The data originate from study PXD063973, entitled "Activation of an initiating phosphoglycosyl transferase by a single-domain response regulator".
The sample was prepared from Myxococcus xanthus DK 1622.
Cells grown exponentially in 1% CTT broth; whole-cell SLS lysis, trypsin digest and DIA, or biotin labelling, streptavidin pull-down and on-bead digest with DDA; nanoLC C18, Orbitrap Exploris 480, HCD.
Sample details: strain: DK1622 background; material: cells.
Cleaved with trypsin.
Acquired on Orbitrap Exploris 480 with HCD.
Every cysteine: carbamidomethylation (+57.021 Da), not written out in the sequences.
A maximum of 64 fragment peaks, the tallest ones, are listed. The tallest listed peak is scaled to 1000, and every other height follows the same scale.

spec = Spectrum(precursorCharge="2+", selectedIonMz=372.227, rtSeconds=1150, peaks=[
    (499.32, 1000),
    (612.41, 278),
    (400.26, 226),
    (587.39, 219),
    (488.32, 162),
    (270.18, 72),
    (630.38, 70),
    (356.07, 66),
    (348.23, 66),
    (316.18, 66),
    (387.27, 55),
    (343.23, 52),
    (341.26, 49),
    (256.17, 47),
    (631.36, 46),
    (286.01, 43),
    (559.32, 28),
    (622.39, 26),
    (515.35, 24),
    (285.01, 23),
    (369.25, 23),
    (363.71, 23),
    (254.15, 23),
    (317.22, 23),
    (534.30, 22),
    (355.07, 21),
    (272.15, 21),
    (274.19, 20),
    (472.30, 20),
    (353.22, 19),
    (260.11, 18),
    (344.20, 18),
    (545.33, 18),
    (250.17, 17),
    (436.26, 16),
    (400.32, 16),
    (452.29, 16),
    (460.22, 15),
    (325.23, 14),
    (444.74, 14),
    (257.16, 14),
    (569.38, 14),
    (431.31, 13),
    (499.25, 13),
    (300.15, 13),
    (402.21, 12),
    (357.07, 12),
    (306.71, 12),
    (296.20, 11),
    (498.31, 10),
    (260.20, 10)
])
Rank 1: MIVGVPK
Confidence: 80%
Alternatives: other, 20%
Annotation: 250.17 = y5^2+, 254.15 = internal GVP, 256.17 = internal VGV, 270.18 = internal IVG, 306.71 = y6^2+, 325.23 = y3-18, 343.23 = y3, 344.20 = b3, 353.22 = internal VGVP, 363.71 = p-17^2+, 369.25 = internal IVGV, 400.26 = y4, 499.32 = y5, 612.41 = y6